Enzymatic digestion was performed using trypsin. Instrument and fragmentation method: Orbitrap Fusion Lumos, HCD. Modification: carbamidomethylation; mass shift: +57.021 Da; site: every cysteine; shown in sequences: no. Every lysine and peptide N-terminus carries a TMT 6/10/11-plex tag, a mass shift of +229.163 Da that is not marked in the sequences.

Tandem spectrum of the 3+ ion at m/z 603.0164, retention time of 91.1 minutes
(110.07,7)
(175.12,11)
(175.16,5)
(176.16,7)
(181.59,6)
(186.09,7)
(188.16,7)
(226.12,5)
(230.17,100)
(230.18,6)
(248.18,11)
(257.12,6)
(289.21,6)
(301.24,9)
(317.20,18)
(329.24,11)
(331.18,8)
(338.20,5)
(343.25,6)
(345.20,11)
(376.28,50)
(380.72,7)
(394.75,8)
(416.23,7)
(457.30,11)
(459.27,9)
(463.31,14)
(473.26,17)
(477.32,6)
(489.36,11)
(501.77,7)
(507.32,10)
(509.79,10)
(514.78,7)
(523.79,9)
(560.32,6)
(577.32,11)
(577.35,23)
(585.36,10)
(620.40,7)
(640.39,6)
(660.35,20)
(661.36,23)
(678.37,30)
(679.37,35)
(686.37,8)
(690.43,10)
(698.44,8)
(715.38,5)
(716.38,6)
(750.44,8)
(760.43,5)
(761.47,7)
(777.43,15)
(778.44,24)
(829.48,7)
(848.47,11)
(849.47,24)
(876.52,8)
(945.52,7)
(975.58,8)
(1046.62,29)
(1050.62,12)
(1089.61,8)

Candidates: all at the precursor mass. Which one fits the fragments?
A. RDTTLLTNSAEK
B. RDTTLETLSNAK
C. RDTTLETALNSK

The peptide is RDTTLETALNSK (C).

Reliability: confident
Labelled peaks:
tag ion 230.17
y1 376.28
y2 463.31
b6++ 473.26
b7-H2O++ 514.78
b7++ 523.79
y3-NH3 560.32
y3 577.35
b4-NH3 686.37
y4 690.43
b11++ 716.38
y5 761.47
b6 945.52